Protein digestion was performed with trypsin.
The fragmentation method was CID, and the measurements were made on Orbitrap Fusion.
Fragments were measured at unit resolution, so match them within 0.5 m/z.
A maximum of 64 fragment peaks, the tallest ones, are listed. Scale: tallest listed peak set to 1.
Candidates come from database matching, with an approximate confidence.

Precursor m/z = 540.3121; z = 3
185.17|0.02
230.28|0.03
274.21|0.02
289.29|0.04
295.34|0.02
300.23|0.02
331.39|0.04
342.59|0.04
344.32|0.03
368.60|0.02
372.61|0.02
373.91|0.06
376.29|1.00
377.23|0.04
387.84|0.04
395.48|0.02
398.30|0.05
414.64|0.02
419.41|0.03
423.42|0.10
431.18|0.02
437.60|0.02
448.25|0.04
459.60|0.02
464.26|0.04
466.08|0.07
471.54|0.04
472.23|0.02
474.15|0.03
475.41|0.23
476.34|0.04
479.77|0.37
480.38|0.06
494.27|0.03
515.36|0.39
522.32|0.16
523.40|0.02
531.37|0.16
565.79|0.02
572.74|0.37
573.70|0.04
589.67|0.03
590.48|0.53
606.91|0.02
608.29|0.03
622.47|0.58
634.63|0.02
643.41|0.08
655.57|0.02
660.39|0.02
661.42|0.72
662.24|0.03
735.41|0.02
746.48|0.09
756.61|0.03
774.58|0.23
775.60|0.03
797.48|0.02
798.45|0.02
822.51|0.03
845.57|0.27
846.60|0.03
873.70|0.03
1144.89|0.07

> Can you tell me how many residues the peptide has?
Number of residues: 11.

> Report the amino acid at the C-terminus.
The residue is lysine (K).

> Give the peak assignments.
376.29 [y1], 661.42 [y4], 622.47 [b10++], 590.48 [y3], 515.36 [b8++], 479.77 [b7++], 572.74 [b9++], 845.57 [b6], 774.58 [y5], 475.41 [y2], 423.42 [b6++], 746.48 [b5], 373.91 [b5++], 398.30 [b2], 387.84 [y5++], 377.23 [y1 13C], 476.34 [y2 13C], 873.70 [y6], 662.24 [y4 13C], 775.60 [y5 13C], 846.60 [b6 13C], 437.60 [y6++]

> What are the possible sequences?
{"[+229.1629]-PASNM[+15.9949]VIADVK[+229.1629]": 0.90, "[+229.1629]-EDWNVRITK[+229.1629]": 0.05}
The fragments do not clearly separate these candidates.

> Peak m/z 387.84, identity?
The ion y5++ gives the peak at m/z 387.84; it corresponds to the last 5 residues (IADVK), charge 2+.

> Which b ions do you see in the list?
b2, b5, b6, b7, b8, b9 and b10.